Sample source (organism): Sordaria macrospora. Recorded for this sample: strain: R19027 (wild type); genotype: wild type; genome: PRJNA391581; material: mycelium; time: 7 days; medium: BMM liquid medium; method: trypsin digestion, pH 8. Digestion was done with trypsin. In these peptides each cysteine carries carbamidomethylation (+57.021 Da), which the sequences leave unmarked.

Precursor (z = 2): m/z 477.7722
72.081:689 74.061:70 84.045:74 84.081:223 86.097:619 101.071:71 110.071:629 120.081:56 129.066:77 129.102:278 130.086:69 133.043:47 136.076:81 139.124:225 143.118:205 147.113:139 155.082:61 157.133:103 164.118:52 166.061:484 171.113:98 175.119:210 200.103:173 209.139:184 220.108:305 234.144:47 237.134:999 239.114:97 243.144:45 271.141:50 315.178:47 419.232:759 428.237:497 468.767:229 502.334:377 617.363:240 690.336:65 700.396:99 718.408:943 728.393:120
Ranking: {"VHTDLTIR": "99%"}
Modified residues: none
Elemental formula: C41H71N13O13
Calculated mass: 953.5294 Da
Protein match: Protein DOM34 homolog (SMACR_09218, A0A8S8ZEQ6)
Position in protein: 66-73
Organism: Sordaria macrospora
Residues whose order the peaks leave open: L5-I7
Fragment annotation: b2 (237.134), y6 (718.408), y7-H2O++ (419.232), imm. V (72.081), imm. H (110.071), imm. L/I (86.097), y7++ (428.237), y4 (502.334), y5 (617.363), precursor-H2O++ (468.767), y1 (175.119), a2 (209.139), y6-H2O (700.396), int. HT (239.114), imm. T (74.061)